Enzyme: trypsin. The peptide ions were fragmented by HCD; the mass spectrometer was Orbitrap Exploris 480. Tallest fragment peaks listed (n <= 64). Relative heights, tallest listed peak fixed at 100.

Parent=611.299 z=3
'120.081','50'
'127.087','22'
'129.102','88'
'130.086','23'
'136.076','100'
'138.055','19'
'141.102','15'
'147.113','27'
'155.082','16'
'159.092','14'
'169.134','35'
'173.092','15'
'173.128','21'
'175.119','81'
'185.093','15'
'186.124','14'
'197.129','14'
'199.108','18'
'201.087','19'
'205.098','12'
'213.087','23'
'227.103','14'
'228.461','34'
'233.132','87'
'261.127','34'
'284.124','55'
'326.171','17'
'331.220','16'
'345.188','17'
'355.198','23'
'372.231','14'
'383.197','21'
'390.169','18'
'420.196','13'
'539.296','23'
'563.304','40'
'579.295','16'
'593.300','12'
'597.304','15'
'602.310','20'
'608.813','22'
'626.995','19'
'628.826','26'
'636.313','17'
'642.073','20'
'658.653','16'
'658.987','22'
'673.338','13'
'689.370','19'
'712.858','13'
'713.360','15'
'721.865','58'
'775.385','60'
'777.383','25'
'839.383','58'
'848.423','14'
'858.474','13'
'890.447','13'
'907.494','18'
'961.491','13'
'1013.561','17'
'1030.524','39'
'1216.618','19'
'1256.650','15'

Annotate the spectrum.
m/z 147.113: y1
m/z 372.231: y6^2+
m/z 858.474: y7
m/z 1030.524: y9
m/z 1216.618: y11
m/z 608.813: y11^2+
m/z 673.338: y12^2+
m/z 721.865: y13^2+
m/z 261.127: b2
m/z 390.169: b3
m/z 129.102: y1-H2O
m/z 130.086: y1-NH3
m/z 712.858: y13-H2O^2+
m/z 713.360: y13-NH3^2+
m/z 777.383: y14-H2O^2+
m/z 197.129: b2-CH4SO
m/z 326.171: b3-CH4SO
m/z 233.132: a2

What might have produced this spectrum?
M[Oxidation]IEPESVGDDLRQQAK
Probability: 99%

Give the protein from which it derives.
DNA polymerase theta (POLQ, O75417), residues 2368 to 2383.

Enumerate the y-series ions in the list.
y1, y6, y7, y9, y11, y12 and y13.

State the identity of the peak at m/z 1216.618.
mz=1216.618; ion=y11; description=the last 11 residues (SVGDDLRQQAK), charge 1+

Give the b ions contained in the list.
b2 and b3.